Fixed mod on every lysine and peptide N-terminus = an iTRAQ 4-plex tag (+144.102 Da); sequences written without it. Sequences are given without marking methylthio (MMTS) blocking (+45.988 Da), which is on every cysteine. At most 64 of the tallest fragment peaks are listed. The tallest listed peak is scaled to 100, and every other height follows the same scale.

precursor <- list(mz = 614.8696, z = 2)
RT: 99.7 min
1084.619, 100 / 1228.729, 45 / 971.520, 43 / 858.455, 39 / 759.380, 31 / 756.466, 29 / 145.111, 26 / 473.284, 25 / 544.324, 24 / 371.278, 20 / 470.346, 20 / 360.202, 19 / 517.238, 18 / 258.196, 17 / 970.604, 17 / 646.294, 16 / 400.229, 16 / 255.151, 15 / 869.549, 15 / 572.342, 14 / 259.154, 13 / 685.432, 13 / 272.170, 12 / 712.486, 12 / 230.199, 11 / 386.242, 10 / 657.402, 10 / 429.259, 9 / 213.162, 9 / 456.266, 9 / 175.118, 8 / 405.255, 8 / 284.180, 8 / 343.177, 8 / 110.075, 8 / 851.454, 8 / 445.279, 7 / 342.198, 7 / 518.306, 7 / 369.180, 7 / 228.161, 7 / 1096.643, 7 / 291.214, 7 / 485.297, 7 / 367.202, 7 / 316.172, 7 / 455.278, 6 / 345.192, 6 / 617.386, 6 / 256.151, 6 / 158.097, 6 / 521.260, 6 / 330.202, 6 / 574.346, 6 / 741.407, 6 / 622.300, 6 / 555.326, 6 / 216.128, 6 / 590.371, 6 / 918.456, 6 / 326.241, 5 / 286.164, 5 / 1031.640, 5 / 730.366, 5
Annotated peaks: [(175.118, "y1 +R"), (572.342, "y6"), (685.432, "y7 +L"), (970.604, "y10 +TLA"), (259.154, "b1 +N"), (360.202, "b2 +T"), (473.284, "b3 +L"), (544.324, "b4 +A"), (657.402, "b5 +L"), (756.466, "b6 +V"), (869.549, "b7 +L"), (555.326, "y6-NH3"), (343.177, "b2-NH3"), (455.278, "b3-H2O"), (456.266, "b3-NH3"), (326.241, "int LVL")]
Possible peptides:
#1 NTLALVLAGGR (99%)
Modifications: only the fixed ones; Calculated mass: 1227.7421 Da; Error: -14.2 ppm; Share of listed intensity explained: 25%; Cleavages seen: 8 of 10; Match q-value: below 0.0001; Source protein: Glucose-1-phosphate adenylyltransferase (glgC, A0A179BBB7); Location: 22-32; Neutral mass: 1227.725 Da; Order not fixed by the main ion series: A8-G10

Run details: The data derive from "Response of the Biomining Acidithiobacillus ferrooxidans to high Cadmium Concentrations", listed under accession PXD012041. Derived from Acidithiobacillus ferrooxidans ATCC 53993. Proteins were digested with trypsin. Recorded on TripleTOF 5600.